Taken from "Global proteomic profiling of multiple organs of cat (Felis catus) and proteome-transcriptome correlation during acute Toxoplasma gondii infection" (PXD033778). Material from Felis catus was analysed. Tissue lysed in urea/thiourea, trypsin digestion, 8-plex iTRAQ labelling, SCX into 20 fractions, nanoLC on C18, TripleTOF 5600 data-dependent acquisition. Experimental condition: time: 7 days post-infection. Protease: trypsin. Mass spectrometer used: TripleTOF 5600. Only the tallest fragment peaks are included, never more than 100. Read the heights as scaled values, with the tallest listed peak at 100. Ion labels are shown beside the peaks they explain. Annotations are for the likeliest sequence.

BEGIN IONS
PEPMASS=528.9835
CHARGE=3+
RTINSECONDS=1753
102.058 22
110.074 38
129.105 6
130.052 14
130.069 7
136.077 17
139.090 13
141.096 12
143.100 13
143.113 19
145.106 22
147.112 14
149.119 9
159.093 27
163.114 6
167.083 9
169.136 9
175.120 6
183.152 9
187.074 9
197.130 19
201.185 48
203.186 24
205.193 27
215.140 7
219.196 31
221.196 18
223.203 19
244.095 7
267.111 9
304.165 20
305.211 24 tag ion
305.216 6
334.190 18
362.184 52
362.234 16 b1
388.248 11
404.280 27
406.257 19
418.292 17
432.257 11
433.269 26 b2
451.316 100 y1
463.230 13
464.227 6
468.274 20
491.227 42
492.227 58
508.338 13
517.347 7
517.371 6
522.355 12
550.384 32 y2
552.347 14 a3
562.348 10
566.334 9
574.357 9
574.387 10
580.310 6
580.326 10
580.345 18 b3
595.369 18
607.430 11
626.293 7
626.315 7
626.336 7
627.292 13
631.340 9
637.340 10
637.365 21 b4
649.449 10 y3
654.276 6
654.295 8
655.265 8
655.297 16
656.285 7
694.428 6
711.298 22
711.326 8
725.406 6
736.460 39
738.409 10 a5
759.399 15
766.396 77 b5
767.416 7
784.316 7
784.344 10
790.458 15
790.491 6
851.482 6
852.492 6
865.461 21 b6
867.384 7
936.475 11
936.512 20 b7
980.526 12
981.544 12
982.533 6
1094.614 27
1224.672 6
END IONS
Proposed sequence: [iTRAQ8plex]-GAFGEVAVVK[iTRAQ8plex]
Confidence: 0.99
Mods: an iTRAQ 8-plex tag on the N-terminus and an iTRAQ 8-plex tag on K10 | Theoretical neutral mass: 1583.9497 Da | Intensity explained: 24% | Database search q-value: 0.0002 | Precursor neutral mass: 1583.929 Da | Order not fixed by the main ion series: none